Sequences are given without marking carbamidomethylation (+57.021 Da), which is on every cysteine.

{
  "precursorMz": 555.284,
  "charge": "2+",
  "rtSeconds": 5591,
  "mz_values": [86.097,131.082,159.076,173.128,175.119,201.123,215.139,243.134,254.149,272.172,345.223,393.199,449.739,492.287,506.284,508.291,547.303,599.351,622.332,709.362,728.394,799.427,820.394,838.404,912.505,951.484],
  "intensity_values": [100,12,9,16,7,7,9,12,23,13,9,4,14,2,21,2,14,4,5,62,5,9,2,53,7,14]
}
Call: ASLESNYGLR - 99%
Mods: none
Share of listed intensity explained: 78%
Bond coverage: 7 of 9
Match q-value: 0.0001
Order taken from the database: A1-S2, G8-L9
Assignments: 175.119 = y1, 345.223 = y3, 508.291 = y4, 622.332 = y5, 709.362 = y6, 838.404 = y7, 951.484 = y8, 159.076 = b2, 820.394 = y7-H2O, 254.149 = b3-H2O, 131.082 = a2, 173.128 = internal SL-CO, 201.123 = internal SL, 215.139 = internal LE-CO, 243.134 = internal LE, 86.097 = imm(L/I)

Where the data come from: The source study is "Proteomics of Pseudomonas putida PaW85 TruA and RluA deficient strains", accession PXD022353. Sample organism: Pseudomonas putida KT2440. Sample details: strain: PaW85 (KT2440 isogenic); material: whole cells; genotype: rluA deletion; medium: M9 glucose + casamino acids; time: mid-log phase. Enzyme used for proteolysis: trypsin. Spectra were acquired on LTQ Orbitrap XL.